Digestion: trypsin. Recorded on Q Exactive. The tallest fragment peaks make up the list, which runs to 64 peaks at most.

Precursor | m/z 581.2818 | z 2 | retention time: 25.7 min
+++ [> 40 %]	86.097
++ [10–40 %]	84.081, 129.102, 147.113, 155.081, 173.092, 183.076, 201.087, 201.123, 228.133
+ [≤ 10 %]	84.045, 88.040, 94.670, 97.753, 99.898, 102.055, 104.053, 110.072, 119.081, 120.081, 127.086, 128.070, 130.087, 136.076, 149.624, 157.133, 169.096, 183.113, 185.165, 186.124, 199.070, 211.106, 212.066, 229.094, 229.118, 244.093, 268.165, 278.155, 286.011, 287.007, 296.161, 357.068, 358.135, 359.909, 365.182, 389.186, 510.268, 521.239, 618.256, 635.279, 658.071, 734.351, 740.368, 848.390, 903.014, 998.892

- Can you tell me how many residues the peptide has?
  Residue count: 10.

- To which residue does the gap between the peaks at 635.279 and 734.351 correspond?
  Spacing 99.072 -> valine (V), residue mass 99.068.

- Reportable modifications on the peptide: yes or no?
  Modifications to report: none.

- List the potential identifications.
  EAINVNNEMK
Conf.: 99%
Other contenders: none

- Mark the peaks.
    84.05 imm E-H2O
  84.08 imm K-NH3
  86.10 imm L/I
  102.06 a1
  104.05 imm M
  129.10 y1-H2O
  130.09 y1-NH3
  147.11 y1
  173.09 a2
  183.08 b2-H2O
  201.09 b2
  228.13 IN internal
  229.09 NN internal
  244.09 NE internal
  278.16 y2
  296.16 b3-H2O
  358.14 NNE internal
  389.19 y3-H2O
  521.24 y4
  618.26 y5-NH3
  635.28 y5
  734.35 y6
  848.39 y7

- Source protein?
  Amino acid permease family protein (BG04_78, A0A0B6AJJ3), residues 519 to 528.

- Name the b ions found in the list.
  b2.